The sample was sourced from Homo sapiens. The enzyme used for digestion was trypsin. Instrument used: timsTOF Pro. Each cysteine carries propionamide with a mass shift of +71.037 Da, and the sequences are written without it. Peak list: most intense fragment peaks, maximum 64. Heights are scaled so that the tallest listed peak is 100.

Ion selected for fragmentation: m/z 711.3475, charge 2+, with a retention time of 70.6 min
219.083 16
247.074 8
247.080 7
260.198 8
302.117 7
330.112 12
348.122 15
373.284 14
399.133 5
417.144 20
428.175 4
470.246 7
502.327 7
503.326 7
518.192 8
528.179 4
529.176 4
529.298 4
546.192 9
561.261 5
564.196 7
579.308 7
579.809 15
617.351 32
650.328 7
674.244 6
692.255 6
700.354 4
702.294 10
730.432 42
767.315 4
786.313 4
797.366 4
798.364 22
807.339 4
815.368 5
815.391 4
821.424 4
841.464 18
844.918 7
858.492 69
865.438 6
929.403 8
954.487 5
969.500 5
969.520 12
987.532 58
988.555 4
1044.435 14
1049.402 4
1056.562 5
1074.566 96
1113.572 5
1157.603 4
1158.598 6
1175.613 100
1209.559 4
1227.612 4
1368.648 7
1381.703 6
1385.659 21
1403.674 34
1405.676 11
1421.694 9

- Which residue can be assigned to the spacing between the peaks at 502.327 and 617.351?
  Gap 115.024: aspartate (D), residue mass 115.027.

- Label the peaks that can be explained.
  219.08 -> a2 | 247.07 -> b2 | 260.20 -> y2 | 330.11 -> b3-H2O | 348.12 -> b3 | 373.28 -> y3 | 417.14 -> b4-H2O | 502.33 -> y4 | 546.19 -> b5-H2O | 564.20 -> b5 | 579.31 -> y10-H2O^2+ | 617.35 -> y5 | 674.24 -> b6-H2O | 692.26 -> b6 | 730.43 -> y6 | 841.46 -> y7-NH3 | 858.49 -> y7 | 969.52 -> y8-H2O | 987.53 -> y8 | 1049.40 -> b9 | 1056.56 -> y9-H2O | 1074.57 -> y9 | 1157.60 -> y10-H2O | 1158.60 -> y10-NH3 | 1175.61 -> y10

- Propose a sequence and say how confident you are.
  DMTSEQLDEILK
Match probability: 99%
Close rivals: nothing close
Likely interfering peptide: VDDKDKIEGVGAATSAELDMPFYEDK (4+, m/z 711.59): 798.36 -> y6 | 929.40 -> y7 | 1044.44 -> y8 | 1227.61 -> b12